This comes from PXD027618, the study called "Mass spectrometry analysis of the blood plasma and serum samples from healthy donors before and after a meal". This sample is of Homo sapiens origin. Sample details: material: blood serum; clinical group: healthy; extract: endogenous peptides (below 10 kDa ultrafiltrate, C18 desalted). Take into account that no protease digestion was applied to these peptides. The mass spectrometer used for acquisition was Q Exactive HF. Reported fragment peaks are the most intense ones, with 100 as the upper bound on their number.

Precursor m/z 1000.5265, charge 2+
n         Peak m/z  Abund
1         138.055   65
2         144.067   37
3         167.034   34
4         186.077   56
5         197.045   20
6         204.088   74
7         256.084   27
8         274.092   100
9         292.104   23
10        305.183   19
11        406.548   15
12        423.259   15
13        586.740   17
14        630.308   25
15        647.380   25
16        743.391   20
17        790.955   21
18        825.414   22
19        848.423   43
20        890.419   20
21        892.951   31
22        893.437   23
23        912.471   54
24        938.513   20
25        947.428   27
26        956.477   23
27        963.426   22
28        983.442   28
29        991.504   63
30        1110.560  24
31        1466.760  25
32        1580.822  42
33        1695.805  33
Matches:
1. SKGFGGKYGIDKDKVDKSA, probability 0.90
Modified residues: none
Molecular formula: C88H142N24O29
Monoisotopic mass: 1999.0375 Da
Error: +0.5 ppm
Matched intensity: 29%
Bonds covered: 7 of 18
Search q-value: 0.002
Protein match: Src substrate cortactin (CTTN, Q14247)
Precursor neutral mass: 1999.038 Da
Order not fixed by the main ion series: S1-K2, G3-G6, K7-Y8, G9-D11, K12-V15, S18-A19
Interpreted peaks:
305.18  y3
1466.76  y13
892.95  y17²⁺
825.41  b8
1110.56  b11
1580.82  b15
848.42  b16²⁺
912.47  b17²⁺
991.50  prec-H2O²⁺